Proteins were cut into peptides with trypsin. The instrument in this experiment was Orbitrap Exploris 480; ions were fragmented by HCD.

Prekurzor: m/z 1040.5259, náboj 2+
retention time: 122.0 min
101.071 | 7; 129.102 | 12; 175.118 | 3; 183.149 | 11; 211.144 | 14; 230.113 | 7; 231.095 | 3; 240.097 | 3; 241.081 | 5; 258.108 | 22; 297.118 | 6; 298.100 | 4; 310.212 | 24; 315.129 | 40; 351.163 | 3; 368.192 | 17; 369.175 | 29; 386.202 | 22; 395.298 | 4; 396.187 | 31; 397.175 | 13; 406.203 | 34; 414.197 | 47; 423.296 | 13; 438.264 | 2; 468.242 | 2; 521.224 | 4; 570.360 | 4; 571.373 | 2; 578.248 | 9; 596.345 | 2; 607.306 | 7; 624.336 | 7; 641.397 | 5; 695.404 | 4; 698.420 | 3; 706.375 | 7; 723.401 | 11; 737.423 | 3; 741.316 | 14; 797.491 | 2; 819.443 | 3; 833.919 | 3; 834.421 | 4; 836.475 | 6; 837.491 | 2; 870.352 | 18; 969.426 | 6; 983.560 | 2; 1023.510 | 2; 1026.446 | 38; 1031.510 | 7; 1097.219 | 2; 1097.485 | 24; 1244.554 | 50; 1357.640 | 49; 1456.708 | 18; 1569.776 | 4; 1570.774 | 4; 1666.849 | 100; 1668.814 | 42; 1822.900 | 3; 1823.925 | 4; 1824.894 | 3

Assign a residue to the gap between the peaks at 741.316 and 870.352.
Gap 129.036: glutamate (E), residue mass 129.043.

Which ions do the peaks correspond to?
175.118	y1
406.203	y4
521.224	y5
578.248	y6
741.316	y7
870.352	y8
969.426	y9
1026.446	y10
1097.485	y11
1244.554	y12
1357.640	y13
1456.708	y14
1569.776	y15
1666.849	y16
833.919	y16^2
1822.900	y18
258.108	b2
315.129	b3
414.197	b4
624.336	b6
723.401	b7
836.475	b8
983.560	b9
240.097	b2-18
241.081	b2-17
297.118	b3-18
298.100	b3-17
396.187	b4-18
397.175	b4-17
607.306	b6-17
706.375	b7-17
101.071	a1
230.113	a2
386.202	a4
695.404	a7
1031.510	precursor-18^2
183.149	PL-28 internal
211.144	PL internal
310.212	VPL internal
423.296	PLVI internal
570.360	PLVIF internal
641.397	PLVIFA internal
834.421	y16^2+i
1570.774	y15+i

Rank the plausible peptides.
* QEGVPLVIFAGVEYGN[Deamidated]GSSR, probability 0.99